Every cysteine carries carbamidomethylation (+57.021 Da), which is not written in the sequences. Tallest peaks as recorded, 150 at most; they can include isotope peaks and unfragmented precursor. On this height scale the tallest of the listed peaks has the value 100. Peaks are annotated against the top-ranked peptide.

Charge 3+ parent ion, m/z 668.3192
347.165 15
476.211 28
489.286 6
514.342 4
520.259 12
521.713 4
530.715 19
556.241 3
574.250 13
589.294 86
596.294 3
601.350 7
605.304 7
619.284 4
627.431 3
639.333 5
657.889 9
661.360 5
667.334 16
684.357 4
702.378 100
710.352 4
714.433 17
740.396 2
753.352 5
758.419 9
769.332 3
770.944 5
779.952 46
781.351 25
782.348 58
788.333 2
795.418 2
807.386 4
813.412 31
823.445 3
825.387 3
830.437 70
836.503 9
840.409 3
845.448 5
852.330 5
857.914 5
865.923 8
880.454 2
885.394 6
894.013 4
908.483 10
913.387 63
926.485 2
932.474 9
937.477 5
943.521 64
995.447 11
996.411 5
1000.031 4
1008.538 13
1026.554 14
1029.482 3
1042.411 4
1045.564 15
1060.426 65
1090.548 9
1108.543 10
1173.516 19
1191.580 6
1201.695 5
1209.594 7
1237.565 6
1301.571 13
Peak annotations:
y(3) 347.165
y(4) 476.211
y(5) 589.294
y(6) 702.378
y(7) 830.437
y(8) 943.521
y(9) 1090.548
b(7) 782.348
b(8) 913.387
b(9) 1060.426
b(9)^2 530.715
b(10) 1173.516
b(11) 1301.571
y(7)-17 813.412
y(8)-17 926.485
y(9)-64 1026.554
b(9)-18 1042.411
b(9)-18^2 521.713
b(11)-64 1237.565
a(8) 885.394
int PDVFN(+0.98) 574.250
Hits: {"AHPDVFN(+0.98)MM(+15.99)LQILEDGR": "highly likely"}
Mods: deamidation on N7 and oxidation on M9
Elemental formula: C86H135N23O28S2
Calculated monoisotopic mass: 2001.9288 Da
Explained intensity: 65%
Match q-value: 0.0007
Precursor neutral mass: 2001.936 Da
Order not fixed by the main ion series: A1-N7, D15-R17

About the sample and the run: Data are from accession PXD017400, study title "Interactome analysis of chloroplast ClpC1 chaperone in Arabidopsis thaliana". Source species: Arabidopsis thaliana. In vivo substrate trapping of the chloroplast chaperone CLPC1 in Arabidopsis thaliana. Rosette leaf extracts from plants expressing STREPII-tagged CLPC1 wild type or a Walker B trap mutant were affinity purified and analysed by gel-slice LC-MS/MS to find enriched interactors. The peptides result from digestion with trypsin. Run on Q Exactive.